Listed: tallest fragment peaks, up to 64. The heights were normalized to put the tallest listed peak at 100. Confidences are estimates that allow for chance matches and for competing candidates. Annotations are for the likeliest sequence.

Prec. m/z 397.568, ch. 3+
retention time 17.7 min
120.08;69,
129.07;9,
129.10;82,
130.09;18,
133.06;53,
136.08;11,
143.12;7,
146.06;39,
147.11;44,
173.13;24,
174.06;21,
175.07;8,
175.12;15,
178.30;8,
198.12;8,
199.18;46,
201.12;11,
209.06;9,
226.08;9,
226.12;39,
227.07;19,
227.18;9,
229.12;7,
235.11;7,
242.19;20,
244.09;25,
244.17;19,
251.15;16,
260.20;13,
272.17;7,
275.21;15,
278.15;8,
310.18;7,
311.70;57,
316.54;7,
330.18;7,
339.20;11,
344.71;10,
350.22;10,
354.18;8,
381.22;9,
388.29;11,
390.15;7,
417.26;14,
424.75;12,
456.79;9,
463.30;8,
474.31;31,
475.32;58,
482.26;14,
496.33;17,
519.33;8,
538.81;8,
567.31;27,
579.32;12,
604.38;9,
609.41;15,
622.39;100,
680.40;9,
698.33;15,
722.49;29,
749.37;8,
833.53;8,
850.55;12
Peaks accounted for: 147.11 y1 | 260.20 y2 | 496.33 y4 | 609.41 y5 | 722.49 y6 | 850.55 y7 | 474.31 y8^2 | 316.54 y8^3 | 244.09 b2 | 129.10 y1-18 | 130.09 y1-17 | 242.19 y2-18 | 833.53 y7-17 | 417.26 y7-17^2 | 226.08 b2-18 | 227.07 b2-17 | 339.20 internal-PQL | 350.22 internal-LVH | 354.18 internal-QPQ | 463.30 internal-LLVH
Proposed sequence: DQPQLLVHLK
Confidence: confident, 99%
Also possible: n/a
Modifications: none | Molecular formula: C54H91N15O15 | Monoisotopic mass: 1189.6819 Da | Intensity explained: 32% | Bond coverage: 7 of 9 | From protein: Heat shock factor protein 5 (Hsf5, Q5ND04) | Organism: Mus musculus | Neutral mass: 1189.682 Da | Residues whose order the peaks leave open: D1-Q2, V7-H8

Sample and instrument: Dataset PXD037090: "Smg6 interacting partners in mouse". Sample origin: Mus musculus. Conditions of this sample: material: chromatoid body from testis; genotype: control (Smg6 floxed, Ngn3-Cre negative); extract: DDX4 immunoprecipitation (chromatoid body isolation). Cleaved with trypsin. Instrument: LTQ Orbitrap Elite (fragmentation by HCD).